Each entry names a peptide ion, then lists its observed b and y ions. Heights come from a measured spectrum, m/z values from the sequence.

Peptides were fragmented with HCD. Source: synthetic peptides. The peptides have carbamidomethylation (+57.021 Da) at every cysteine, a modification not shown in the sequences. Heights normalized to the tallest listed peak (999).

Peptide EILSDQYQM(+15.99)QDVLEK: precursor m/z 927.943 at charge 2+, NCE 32
147.11 290 y1
243.13 999 b2
276.16 320 y2
356.22 160 b3
389.24 579 y3
443.25 50 b4
488.31 260 y4
503.75 20 y8^2
558.28 40 b5
585.28 50 y9^2
603.33 220 y5
649.31 30 y10^2
686.34 40 b6
706.82 10 y11^2
731.39 210 y6
750.34 30 y12^2
806.88 70 y13^2
849.40 50 b7
878.43 360 y7
977.46 20 b8
1006.49 300 y8
1169.55 380 y9
1297.61 130 y10
1412.64 180 y11
1466.65 10 b12
1499.67 290 y12
1612.75 80 y13

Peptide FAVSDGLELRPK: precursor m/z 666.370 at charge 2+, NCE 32
147.11 10 y1
219.11 989 b2
244.17 110 y2
318.18 130 b3
400.27 90 y3
405.21 40 b4
406.75 50 y7^2
464.27 40 y8^2
507.78 180 y9^2
513.35 220 y4
520.24 30 b5
557.32 250 y10^2
577.26 10 b6
592.84 120 y11^2
642.39 250 y5
755.48 90 y6
812.50 509 y7
927.53 340 y8
1014.56 999 y9
1088.57 70 b10
1113.63 330 y10
1184.66 60 y11

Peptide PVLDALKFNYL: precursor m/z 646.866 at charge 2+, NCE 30
132.10 40 y1
197.13 999 b2
295.17 110 y2
310.21 250 b3
399.23 50 y6^2
425.24 220 b4
496.28 160 b5
609.36 140 b6
684.37 200 y5
797.46 110 y6
868.49 140 y7
983.52 270 y8
998.57 130 b9
1096.60 460 y9
1195.67 100 y10

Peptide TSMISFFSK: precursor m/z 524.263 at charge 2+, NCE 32
147.11 130 y1
189.09 460 b2
234.14 260 y2
320.13 90 b3
381.21 280 y3
430.22 10 y7^2
528.28 200 y4
615.31 999 y5
728.40 829 y6
859.44 759 y7
946.47 230 y8

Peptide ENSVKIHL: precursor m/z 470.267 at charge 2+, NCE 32
132.10 160 y1
244.09 150 b2
269.16 999 y2
305.21 10 y5^2
331.12 70 b3
348.72 200 y6^2
382.24 260 y3
404.72 210 b7^2
405.75 180 y7^2
510.34 480 y4
558.29 10 b5
609.41 210 y5
671.37 50 b6
696.44 380 y6
808.43 60 b7
810.48 60 y7

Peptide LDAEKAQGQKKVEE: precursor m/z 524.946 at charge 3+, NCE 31
148.06 80 y1
229.12 350 b2
277.10 30 y2
300.16 40 b3
376.17 20 y3
409.22 20 y7^2
429.20 10 b4
504.27 60 y4
508.77 60 y9^2
572.82 190 y10^2
599.33 130 b11^2
628.33 60 b6
632.36 50 y5
637.34 170 y11^2
648.87 30 b12^2
672.86 799 y12^2
713.39 60 b13^2
730.37 999 y13^2
817.44 60 y7
945.50 20 y8
1016.54 60 y9

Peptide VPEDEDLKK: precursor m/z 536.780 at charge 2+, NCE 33
147.11 200 y1
197.13 40 b2
275.21 50 y2
326.17 10 b3
388.29 80 y3
487.25 999 y8^2
503.32 20 y4
632.36 50 y5
685.27 30 b6
747.39 160 y6
876.43 220 y7
973.48 160 y8

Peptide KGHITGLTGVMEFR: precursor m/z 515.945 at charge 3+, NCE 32
175.12 150 y1
186.12 10 b2
291.64 50 y4^2
297.67 20 b6^2
322.19 320 y2
323.18 80 b3
341.17 20 y5^2
354.21 100 b7^2
404.74 40 b8^2
433.25 70 b9^2
436.27 60 b4
451.23 320 y3
482.78 20 b10^2
537.31 40 b5
582.27 999 y4
594.34 160 b6
680.86 40 y12^2
681.34 210 y5
707.42 210 b7
738.36 549 y6
808.47 60 b8
839.41 270 y7
865.49 240 b9
964.56 80 b10
1009.51 20 y9

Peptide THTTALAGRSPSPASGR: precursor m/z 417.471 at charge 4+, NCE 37
175.12 310 y1
221.11 120 b4^2
232.14 90 y2
239.11 999 b2
244.13 240 y5^2
319.17 549 y3
340.16 190 b3
390.21 629 y4
441.21 70 b4
455.25 40 b9^2
479.25 20 b15^3
486.25 310 y10^2
487.26 719 y5
498.76 40 b10^2
512.25 290 b5
521.77 829 y11^2
547.29 20 b11^2
574.29 70 y6
578.32 100 y12^2
590.81 30 b12^2
625.33 90 b6
671.35 220 y7
696.37 40 b7
758.38 170 y8

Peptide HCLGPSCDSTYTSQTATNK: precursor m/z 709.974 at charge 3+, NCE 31
147.11 330 y1
261.16 210 y2
298.10 300 b2
326.65 60 b6^2
362.20 290 y3
411.18 200 b3
425.72 40 y8^2
433.24 280 y4
464.18 90 b8^2
468.20 480 b4
507.25 50 y9^2
507.69 120 b9^2
534.29 340 y5
565.26 80 b5
652.29 360 b6
662.35 200 y6
690.27 100 b12^2
749.38 639 y7
812.32 120 b7
850.43 999 y8
915.91 120 y17^2
927.34 390 b8
1013.49 500 y9
1114.54 140 y10
1115.42 220 b10
1201.57 100 y11
1278.49 50 b11